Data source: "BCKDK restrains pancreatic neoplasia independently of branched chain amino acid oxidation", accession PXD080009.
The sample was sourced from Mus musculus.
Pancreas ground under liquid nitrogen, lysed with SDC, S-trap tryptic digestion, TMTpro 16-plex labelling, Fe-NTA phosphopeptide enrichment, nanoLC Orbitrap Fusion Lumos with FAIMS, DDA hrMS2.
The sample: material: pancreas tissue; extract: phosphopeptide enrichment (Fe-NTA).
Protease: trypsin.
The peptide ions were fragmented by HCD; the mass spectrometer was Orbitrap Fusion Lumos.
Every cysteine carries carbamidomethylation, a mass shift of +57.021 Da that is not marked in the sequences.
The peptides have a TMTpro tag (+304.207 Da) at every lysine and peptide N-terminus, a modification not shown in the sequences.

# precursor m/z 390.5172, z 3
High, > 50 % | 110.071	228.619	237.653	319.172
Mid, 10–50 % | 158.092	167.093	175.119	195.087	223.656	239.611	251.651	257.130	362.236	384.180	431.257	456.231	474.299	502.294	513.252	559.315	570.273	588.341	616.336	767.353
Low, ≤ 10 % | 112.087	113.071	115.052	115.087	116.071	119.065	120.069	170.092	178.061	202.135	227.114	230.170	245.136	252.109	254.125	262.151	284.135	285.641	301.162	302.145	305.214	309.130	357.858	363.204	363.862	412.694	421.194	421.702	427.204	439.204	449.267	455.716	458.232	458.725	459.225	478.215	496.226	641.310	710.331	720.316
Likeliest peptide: GS[Phospho]AGGHGSR
Est. probability: 99%
Lower-ranked matches: none
Molecular formula: C37[13C]7H74N15[15N]2O18P
Mass error: -1.1 ppm
Share of listed intensity explained: 66%
Residues the ladder does not order: none
Labelled peaks: 110.07 [imm(H)]; 112.09 [imm(R-NH3)]; 158.09 [y1-NH3]; 167.09 [internal-GH-CO]; 175.12 [y1]; 195.09 [internal-GH]; 228.62 [y4++]; 252.11 [internal-GGH]; 257.13 [y5++]; 262.15 [y2]; 285.64 [y6++]; 301.16 [y3-H2O]; 302.15 [y3-NH3]; 305.21 [tag ion]; 309.13 [internal-GGHG]; 319.17 [y3]; 357.86 [p-H3PO4+++]; 362.24 [b1]; 431.26 [b2-H3PO4]; 439.20 [y4-NH3]; 456.23 [y4]; 496.23 [y5-NH3]; 502.29 [b3-H3PO4]; 513.25 [y5]; 559.32 [b4-H3PO4]; 570.27 [y6]; 616.34 [b5-H3PO4]; 641.31 [y7]; 710.33 [y8-H3PO4]